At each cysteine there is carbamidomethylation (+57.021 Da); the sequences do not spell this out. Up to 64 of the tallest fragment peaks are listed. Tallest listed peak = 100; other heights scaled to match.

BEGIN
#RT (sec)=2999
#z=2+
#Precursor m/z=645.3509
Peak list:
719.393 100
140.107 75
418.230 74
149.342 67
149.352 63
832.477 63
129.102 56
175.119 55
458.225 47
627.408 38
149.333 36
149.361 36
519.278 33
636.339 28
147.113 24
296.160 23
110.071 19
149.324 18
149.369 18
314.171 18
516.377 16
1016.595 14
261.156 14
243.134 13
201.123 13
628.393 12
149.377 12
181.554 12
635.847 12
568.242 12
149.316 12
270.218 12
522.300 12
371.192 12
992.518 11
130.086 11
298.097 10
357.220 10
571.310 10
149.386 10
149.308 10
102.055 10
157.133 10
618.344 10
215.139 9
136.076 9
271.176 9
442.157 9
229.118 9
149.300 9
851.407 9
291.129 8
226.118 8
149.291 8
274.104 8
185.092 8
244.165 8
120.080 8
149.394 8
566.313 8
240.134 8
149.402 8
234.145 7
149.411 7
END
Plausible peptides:
1. SGEK[Propionyl]ITVTPSSK: 0.90
Mods: propionylation on K4 | Molecular formula: C55H96N14O21 | Calculated mass: 1288.6874 Da | Cleavages seen: 8 of 11 | Measured neutral mass: 1288.687 Da | Residues whose order the peaks leave open: S1-E3, P9-S10
Explained peaks: 719.39 -> y(7); 418.23 -> y(4); 832.48 -> y(8); 129.10 -> y(1)-H2O; 458.23 -> b(4); 519.28 -> y(5); 636.34 -> parent-H2O(2+); 147.11 -> y(1); 1016.60 -> y(9); 371.19 -> GEK[Propionyl] internal; 130.09 -> y(1)-NH3; 571.31 -> b(5); 102.06 -> imm(E); 618.34 -> y(6); 274.10 -> b(3); 234.15 -> y(2)

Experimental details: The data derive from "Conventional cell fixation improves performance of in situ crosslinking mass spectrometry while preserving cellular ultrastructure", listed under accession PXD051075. The study's record names Escherichia coli and Homo sapiens. Recorded for this sample: strain: A549; material: cells; treatment: 4% formaldehyde fixation; dose: 1 mM labeling reagent; time: 30 min labeling; medium: Ham's F-12K with 10% FBS. Digestion: trypsin. Tandem mass spectra were obtained on Orbitrap Eclipse by means of HCD fragmentation.